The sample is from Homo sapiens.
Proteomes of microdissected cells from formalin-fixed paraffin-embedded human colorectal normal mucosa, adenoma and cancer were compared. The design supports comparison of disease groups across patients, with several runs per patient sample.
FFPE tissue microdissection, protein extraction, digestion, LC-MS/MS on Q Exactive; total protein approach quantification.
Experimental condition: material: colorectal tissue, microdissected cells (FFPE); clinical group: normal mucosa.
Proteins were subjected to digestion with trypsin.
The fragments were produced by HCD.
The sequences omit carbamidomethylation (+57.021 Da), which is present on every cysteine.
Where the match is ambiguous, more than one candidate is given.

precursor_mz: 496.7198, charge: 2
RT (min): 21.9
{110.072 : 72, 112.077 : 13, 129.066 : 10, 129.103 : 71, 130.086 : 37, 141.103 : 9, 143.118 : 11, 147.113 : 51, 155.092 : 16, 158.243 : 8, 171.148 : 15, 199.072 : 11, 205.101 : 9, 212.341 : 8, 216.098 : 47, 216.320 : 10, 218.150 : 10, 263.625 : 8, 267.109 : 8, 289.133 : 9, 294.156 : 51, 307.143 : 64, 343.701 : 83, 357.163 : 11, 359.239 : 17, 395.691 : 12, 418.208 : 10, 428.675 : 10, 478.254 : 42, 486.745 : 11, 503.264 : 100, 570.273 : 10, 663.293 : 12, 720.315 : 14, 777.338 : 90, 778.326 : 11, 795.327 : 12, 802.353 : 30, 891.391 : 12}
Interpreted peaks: y1 +K (147.113) | y2 +C (307.143) | y4 +PV (503.264) | y5 +C (663.293) | y6 +G (720.315) | y7 +G (777.338) | b2 +TN (216.098) | y1-H2O (129.103) | y1-NH3 (130.086) | y2-H2O (289.133) | b2-NH3 (199.072)
Interpretation: TNGGCPVCK (firm, 99%)
Calculated mass: 991.4215 Da
Intensity explained: 49%
Protein: CREB-binding protein (CREBBP, Q92793)
Protein's organism: Homo sapiens
Precursor neutral mass: 991.425 Da